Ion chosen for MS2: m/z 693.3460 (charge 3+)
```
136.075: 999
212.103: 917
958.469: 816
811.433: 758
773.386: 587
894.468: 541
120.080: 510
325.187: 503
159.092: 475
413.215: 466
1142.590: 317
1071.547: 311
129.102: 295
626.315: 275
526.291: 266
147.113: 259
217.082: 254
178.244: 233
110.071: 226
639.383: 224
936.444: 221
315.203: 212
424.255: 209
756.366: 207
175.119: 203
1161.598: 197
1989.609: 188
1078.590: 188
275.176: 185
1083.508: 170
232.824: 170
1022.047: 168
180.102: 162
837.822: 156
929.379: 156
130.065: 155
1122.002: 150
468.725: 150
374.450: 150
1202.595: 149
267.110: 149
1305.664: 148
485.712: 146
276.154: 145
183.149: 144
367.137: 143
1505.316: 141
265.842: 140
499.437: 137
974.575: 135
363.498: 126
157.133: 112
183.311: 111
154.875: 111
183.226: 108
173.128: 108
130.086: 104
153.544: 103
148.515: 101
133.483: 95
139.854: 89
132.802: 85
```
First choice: PNIVSDFYAIM[+15.9949]GDILHEK
P(correct): 0.99
PTMs: oxidation on M11 | Theoretical neutral mass: 2077.0190 Da | Precursor error: -1.4 ppm | Explained intensity: 62% | Cleavages seen: 14 of 17 | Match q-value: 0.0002 | Observed mass: 2077.016 Da
Peaks accounted for:
imm. H	110.071
imm. F	120.080
y1-H2O	129.102
y1-NH3	130.086
imm. Y	136.075
y1	147.113
b2	212.103
int. HE	267.110
y2	276.154
b3	325.187
y3	413.215
b4	424.255
y4	526.291
b6	626.315
y5	639.383
b7-NH3	756.366
b7	773.386
y7	811.433
y8-CH4SO	894.468
b8	936.444
y8	958.469
y9	1071.547
y10-CH4SO	1078.590
y10	1142.590
y11	1305.664

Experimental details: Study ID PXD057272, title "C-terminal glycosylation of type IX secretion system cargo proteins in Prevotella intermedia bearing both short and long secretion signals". Derived from Prevotella intermedia ATCC 25611 = DSM 20706. Sample details: strain: ATCC 25611; medium: brain-heart infusion and tryptic soy broth with hemin, vitamin K and cysteine; time: 24 h growth. The enzyme used for digestion was trypsin. Mass spectrometer: Orbitrap Fusion Lumos.